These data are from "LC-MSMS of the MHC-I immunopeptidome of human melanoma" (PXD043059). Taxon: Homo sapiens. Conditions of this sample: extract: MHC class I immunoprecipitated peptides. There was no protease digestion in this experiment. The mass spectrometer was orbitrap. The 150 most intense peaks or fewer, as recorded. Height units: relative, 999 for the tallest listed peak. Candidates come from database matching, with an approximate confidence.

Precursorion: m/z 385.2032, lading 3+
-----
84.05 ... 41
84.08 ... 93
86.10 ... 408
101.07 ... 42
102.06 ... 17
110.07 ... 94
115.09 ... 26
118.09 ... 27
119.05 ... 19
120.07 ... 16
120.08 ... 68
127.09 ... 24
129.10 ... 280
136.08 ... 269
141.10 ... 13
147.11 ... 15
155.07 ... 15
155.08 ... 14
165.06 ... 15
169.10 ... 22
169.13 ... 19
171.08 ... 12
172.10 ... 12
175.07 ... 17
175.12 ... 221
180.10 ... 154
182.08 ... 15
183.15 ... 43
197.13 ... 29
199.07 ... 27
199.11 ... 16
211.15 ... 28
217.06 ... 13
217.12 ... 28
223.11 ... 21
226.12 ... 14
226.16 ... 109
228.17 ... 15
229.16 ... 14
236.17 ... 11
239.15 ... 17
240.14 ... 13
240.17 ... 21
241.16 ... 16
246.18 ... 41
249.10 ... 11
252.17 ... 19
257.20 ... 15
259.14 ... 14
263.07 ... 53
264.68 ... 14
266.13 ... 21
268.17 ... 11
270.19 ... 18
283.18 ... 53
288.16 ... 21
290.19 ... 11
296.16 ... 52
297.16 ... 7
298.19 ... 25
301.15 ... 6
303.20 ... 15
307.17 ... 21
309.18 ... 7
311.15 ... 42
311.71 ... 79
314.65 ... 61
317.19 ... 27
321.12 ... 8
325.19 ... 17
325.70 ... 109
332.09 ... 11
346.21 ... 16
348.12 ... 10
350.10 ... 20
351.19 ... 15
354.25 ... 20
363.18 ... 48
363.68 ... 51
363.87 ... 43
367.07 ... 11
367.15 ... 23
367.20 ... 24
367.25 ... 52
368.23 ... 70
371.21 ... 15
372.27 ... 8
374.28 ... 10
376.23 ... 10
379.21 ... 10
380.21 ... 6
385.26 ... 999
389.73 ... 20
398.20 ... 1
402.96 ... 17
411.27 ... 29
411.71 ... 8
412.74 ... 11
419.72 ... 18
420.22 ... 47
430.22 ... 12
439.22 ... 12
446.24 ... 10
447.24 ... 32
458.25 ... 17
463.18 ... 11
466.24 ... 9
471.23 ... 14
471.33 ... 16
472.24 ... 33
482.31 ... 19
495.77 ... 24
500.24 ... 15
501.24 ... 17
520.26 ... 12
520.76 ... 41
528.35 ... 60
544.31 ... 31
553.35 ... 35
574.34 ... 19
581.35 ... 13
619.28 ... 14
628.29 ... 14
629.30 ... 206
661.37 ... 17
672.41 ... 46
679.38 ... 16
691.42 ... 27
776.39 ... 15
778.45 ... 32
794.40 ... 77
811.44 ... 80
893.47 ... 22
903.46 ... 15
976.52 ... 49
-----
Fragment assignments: y1 +V 118.09 | y2 +K 246.18 | y3 +K 374.28 | y4 +P 471.33 | y4^2 236.17 | y5 +G 528.35 | y5^2 264.68 | y6 +Y 691.42 | y6^2 346.21 | y7 +S 778.45 | y7^2 389.73 | y8 +D 893.47 | y8^2 447.24 | y9^2 +M[+15.9949] 520.76 | b4 463.18 | y2-H2O 228.17 | y2-NH3 229.16 | y9-CH4SO 976.52 | b2-CH4SO 197.13 | b6-CH4SO 619.28 | precursor-CH4SO^3 363.87 | int(GPK) 283.18 | int(M[+15.9949]DS-H2O) 332.09 | int(M[+15.9949]DS) 350.10 | int(GPKK) 411.27 | int(YGPK) 446.24 | K-NH3 immonium 84.08 | L/I immonium 86.10 | Y immonium 136.08
Top hit: LM[+15.9949]DSYGPKKV
Reliability: 99%
Other possibilities: none close
PTMs: oxidation on M2 | Calculated monoisotopic mass: 1152.5849 Da | Precursor mass error: +2.5 ppm | Intensity explained: 24% | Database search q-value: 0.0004 | Protein match: Fanconi anemia group I protein (FANCI, Q9NVI1) | Species: Homo sapiens | Measured neutral mass: 1152.588 Da | Order taken from the database: none